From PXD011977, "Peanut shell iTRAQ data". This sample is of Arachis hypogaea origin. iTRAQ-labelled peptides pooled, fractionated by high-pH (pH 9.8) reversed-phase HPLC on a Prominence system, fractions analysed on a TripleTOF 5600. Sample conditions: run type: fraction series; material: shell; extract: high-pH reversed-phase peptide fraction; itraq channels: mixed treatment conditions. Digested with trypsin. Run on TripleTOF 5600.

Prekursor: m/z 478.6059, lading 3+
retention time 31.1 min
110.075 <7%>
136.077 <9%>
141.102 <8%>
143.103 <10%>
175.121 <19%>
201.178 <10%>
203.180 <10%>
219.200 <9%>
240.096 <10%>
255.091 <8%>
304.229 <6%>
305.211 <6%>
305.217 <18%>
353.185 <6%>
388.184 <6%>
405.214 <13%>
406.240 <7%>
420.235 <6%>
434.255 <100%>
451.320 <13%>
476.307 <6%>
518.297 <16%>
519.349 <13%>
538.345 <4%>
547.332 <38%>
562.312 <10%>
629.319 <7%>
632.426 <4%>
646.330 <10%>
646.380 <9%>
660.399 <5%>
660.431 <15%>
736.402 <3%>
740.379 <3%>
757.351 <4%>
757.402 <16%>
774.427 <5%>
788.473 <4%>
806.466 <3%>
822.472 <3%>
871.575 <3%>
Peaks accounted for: 175.121 y1 +R | 405.214 y3 +TE | 518.297 y4 +I | 774.427 y6 +QQ | 434.255 b1 +[iTRAQ8plex]-E | 547.332 b2 +L | 660.431 b3 +L | 788.473 b4 +Q | 388.184 y3-17 | 629.319 y5-17 | 757.402 y6-17 | 519.349 a2 | 632.426 a3 | 305.217 intact tag
Candidates:
#1 [iTRAQ8plex]-ELLQQITER	high
Molecular formula: C55[13C]7H108N17[15N]O20
Precursor mass error: -16.3 ppm
Matched intensity: 59%
Bonds covered: 7 of 8
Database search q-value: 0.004
Observed mass: 1432.796 Da
Stretches of unproven order: T7-E8